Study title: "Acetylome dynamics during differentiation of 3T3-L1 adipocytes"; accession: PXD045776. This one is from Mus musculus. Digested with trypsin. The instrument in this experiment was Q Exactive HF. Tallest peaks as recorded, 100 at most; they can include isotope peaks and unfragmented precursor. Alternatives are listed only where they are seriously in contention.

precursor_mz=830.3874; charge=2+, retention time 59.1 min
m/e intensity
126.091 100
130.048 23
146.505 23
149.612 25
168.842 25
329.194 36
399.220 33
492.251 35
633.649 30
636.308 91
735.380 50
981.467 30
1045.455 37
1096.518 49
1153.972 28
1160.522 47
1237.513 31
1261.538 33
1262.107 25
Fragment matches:
m/z 329.19: y3
m/z 492.25: y4
m/z 636.31: y6
m/z 735.38: y7
m/z 1045.46: y9
m/z 1160.52: y10
m/z 1261.54: y11
m/z 399.22: b3
m/z 126.09: imm K(ac)-NH3
Candidates:
* IDK(ac)TDYM(ox)VGSYGPR (confidence 90%)
Theoretical neutral mass: 1658.7610 Da; Precursor mass error: -0.5 ppm; Cleavages seen: 7 of 13; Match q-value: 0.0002; Protein: Rho GDP-dissociation inhibitor 1 (Arhgdia, Q99PT1); Position in protein: 139-152; Neutral mass: 1658.760 Da